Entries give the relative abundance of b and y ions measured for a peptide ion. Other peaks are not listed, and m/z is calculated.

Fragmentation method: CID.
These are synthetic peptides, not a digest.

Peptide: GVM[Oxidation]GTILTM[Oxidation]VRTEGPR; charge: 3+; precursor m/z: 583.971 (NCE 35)
175.119	2	y1
272.172	1	y2
304.133	9	b3
329.193	3	y3
358.196	4	y6^2
361.154	2	b4
407.730	8	y7^2
458.236	2	y4
462.202	8	b5
481.248	10	y8^2
531.772	100	y9^2
559.283	7	y5
575.286	27	b6
588.314	3	y10^2
596.315	2	b11^2
644.856	33	y11^2
688.370	16	b7
695.380	12	y12^2
711.360	3	b13^2
715.385	22	y6
723.890	91	y13^2
739.871	8	b14^2
788.397	28	b15^2
789.417	8	b8
797.408	65	y14^2
846.942	1	y15^2
936.453	2	b9

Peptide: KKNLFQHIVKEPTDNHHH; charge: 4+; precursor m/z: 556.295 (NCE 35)
156.077	1	y1
257.197	2	b2
272.622	4	y4^2
293.136	3	y2
371.240	4	b3
372.172	2	y9^3
380.660	2	y6^2
429.186	16	y7^2
430.195	4	y3
442.890	3	y11^3
448.759	13	b7^2
455.938	4	b11^3
484.324	6	b4
488.576	9	y12^3
493.707	3	y8^2
505.301	21	b8^2
521.972	28	b13^3
531.262	2	y13^3
544.237	34	y4
560.314	4	b14^3
580.285	4	y14^3
598.328	8	b15^3
607.289	22	y10^2
617.980	4	y15^3
618.882	9	b10^2
631.393	3	b5
644.015	6	b16^3
655.994	25	y16^3
659.264	6	y5
663.831	25	y11^2
683.404	29	b11^2
689.701	100	b17^3
698.692	89	y17^3
732.361	17	y12^2
759.451	5	b6
760.312	5	y6
782.454	3	b13^2
796.390	3	y13^2
839.967	8	b14^2
857.365	10	y7
869.924	3	y14^2
896.510	3	b7
965.518	21	b16^2
983.488	4	y16^2
986.407	2	y8
1108.663	1	b9

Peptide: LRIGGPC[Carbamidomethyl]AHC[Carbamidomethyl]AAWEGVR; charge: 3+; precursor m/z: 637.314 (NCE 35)
270.192	7	b2
297.690	4	b6^2
331.209	26	y3
359.188	2	y6^2
383.277	4	b3
394.706	1	y7^2
413.224	8	b8^2
440.298	6	b4
460.251	20	y4
474.721	6	y8^2
481.753	57	b9^2
497.319	7	b5
543.251	50	y9^2
561.768	64	b10^2
578.769	5	y10^2
594.372	12	b6
597.287	56	b11^2
646.331	33	y5
658.785	4	y11^2
707.311	8	y12^2
717.368	60	y6
725.845	13	b13^2
735.822	7	y13^2
754.403	15	b7
764.333	13	y14^2
788.405	98	y7
790.366	65	b14^2
818.877	17	b15^2
820.875	42	y15^2
825.440	68	b8
868.411	18	b16^2
898.925	5	y16^2
948.436	100	y8
962.499	15	b9
1085.495	13	y9
1156.532	4	y10

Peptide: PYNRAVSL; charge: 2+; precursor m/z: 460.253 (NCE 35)
132.102	3	y1
219.134	53	y2
261.123	13	b2
266.137	2	b4^2
301.656	12	b5^2
318.202	2	y3
351.190	50	b6^2
375.166	3	b3
394.706	70	b7^2
531.267	7	b4
545.341	5	y5
602.305	16	b5
659.383	59	y6
701.373	100	b6
788.405	18	b7
822.447	19	y7

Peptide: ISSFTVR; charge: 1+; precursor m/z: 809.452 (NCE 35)
274.187	32	y2
288.155	10	b3
375.235	34	y3
435.224	26	b4
522.303	100	y4
536.271	40	b5
609.336	96	y5
635.340	51	b6
696.367	38	y6

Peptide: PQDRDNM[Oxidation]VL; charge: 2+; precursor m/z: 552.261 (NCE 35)
226.119	5	b2
231.170	3	y2
341.146	6	b3
363.662	4	b6^2
378.206	1	y3
382.192	1	y6^2
437.180	100	b7^2
486.714	87	b8^2
492.249	5	y4
497.247	5	b4
612.274	15	b5
726.317	4	b6
763.377	5	y6
873.352	12	b7
878.404	9	y7
972.420	2	b8
1006.462	2	y8

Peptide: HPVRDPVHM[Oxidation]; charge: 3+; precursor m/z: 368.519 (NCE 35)
166.053	11	y1
235.119	3	b2
303.112	39	y2
307.634	1	y5^2
334.187	2	b3
351.688	8	b6^2
401.222	9	b7^2
402.181	5	y3
435.219	5	y7^2
469.751	38	b8^2
483.745	100	y8^2
499.233	16	y4
605.315	2	b5
801.437	4	b7

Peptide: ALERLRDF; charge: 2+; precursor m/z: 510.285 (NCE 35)
166.086	2	y1
185.128	2	b2
353.703	9	y5^2
370.232	5	b6^2
418.225	3	y6^2
427.746	53	b7^2
437.214	100	y3
470.272	3	b4
474.767	10	y7^2
550.298	3	y4
706.399	1	y5
854.484	5	b7

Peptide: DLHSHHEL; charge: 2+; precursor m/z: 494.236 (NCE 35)
229.118	4	b2
261.145	4	y2
364.167	18	b6^2
366.177	24	b3
380.180	100	y6^2
398.203	27	y3
428.688	96	b7^2
436.722	69	y7^2
453.209	7	b4
535.262	7	y4
590.268	11	b5
622.294	38	y5
727.327	24	b6
759.353	9	y6

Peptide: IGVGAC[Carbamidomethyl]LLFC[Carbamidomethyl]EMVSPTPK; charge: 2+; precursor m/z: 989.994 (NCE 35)
442.266	12	y4
529.298	62	y5
558.270	4	b6
628.366	17	y6
671.354	8	b7
759.407	12	y7
784.439	17	b8
826.896	4	y14^2
855.407	12	y15^2
888.450	29	y8
904.941	12	y16^2
931.507	21	b9
933.452	12	y17^2
1048.480	50	y9
1091.538	12	b10
1195.549	100	y10
1220.580	8	b11
1308.633	58	y11
1351.621	8	b12
1421.717	25	y12
1450.689	42	b13
1537.721	12	b14
1581.747	25	y13
1652.784	4	y14
1735.822	8	b16

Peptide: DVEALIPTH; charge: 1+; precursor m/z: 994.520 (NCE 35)
344.145	3	b3
354.177	100	y3
415.182	22	b4
467.261	11	y4
528.266	58	b5
580.345	5	y5
641.350	41	b6
651.382	11	y6
738.403	3	b7
780.425	4	y7
839.451	4	b8
879.493	11	y8

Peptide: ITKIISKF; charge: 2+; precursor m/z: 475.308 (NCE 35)
166.086	70	y1
215.139	30	b2
328.721	4	b6^2
343.234	41	b3
381.213	4	y3
392.768	100	b7^2
607.381	44	y5
656.434	41	b6
784.529	74	b7

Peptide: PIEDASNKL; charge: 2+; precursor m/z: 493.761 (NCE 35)
211.144	32	b2
231.140	20	y4^2
260.197	7	y2
266.658	3	y5^2
324.172	1	y6^2
340.187	25	b3
374.240	10	y3
388.693	4	y7^2
428.214	18	b8^2
445.235	10	y8^2
455.214	35	b4
461.272	8	y4
526.251	17	b5
532.309	30	y5
613.283	10	b6
647.336	23	y6
727.326	10	b7
776.378	100	y7
855.421	11	b8
889.463	11	y8